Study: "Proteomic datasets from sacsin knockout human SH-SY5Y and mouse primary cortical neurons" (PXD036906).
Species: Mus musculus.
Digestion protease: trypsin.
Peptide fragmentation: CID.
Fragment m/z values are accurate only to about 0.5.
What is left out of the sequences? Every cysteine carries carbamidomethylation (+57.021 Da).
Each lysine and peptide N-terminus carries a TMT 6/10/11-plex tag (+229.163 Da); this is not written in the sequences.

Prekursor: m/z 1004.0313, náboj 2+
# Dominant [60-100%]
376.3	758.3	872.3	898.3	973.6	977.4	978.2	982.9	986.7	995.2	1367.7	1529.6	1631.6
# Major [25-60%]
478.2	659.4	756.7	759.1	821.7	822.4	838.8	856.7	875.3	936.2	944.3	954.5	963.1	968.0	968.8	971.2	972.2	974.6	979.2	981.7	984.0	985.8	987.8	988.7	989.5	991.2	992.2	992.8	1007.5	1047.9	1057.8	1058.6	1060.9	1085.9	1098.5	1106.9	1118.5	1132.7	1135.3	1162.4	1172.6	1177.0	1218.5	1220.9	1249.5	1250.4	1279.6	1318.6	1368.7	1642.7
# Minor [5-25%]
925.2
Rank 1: TFPNWMENPWVK, 0.99
Mods: only the fixed ones
Formula: C90[13C]8H141N19[15N]2O22S
Monoisotopic mass: 2006.0490 Da
Precursor error: -0.5 ppm
Explained intensity: 25%
Protein: Ephrin type-B receptor 2 (Ephb2, P54763)
Protein positions: 126-137
Organism: Mus musculus
Measured neutral mass: 2006.048 Da
What each peak is:
758.3  y4
1529.6  y10
995.2  parent-H2O(2+)
872.3  y5
1631.6  b11
875.3  b5
1135.3  b7
1249.5  b8
478.2  b2
1250.4  b8+i
838.8  y11(2+)
1318.6  y8
1118.5  b7-NH3